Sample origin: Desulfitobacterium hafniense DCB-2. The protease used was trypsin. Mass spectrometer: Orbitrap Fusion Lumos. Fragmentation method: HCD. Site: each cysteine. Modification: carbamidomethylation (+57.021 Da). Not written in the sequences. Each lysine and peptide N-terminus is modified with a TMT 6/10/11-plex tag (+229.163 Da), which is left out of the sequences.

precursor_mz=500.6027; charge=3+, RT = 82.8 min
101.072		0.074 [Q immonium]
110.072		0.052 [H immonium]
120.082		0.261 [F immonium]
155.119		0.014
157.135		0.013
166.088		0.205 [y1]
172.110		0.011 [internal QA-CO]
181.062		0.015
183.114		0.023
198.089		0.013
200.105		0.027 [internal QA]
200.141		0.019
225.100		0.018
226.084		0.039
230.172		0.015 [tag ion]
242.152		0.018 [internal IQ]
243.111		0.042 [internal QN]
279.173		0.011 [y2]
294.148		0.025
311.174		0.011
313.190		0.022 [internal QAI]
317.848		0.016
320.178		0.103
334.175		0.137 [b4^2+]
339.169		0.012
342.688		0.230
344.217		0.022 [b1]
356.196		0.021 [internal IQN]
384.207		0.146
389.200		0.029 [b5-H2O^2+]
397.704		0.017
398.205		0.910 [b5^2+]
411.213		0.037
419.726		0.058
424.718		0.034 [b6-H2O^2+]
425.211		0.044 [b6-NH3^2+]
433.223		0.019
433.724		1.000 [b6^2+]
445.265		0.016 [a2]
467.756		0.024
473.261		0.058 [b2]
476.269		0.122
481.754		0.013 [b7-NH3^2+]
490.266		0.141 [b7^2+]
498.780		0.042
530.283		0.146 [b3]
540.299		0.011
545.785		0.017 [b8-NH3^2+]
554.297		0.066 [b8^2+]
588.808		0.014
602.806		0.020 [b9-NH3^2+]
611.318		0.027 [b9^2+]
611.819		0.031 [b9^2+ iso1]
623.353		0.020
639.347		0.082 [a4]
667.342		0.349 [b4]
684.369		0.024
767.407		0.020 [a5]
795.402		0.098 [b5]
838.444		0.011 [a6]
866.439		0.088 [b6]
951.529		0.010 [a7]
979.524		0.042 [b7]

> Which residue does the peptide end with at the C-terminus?
Phenylalanine (F).

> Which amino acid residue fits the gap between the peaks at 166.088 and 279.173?
The distance between the peaks is 113.085, which fits the residue mass of leucine or isoleucine (L/I), 113.084.

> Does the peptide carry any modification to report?
Negative.

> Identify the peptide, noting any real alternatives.
NEGHQAIQNIF [high, 99%]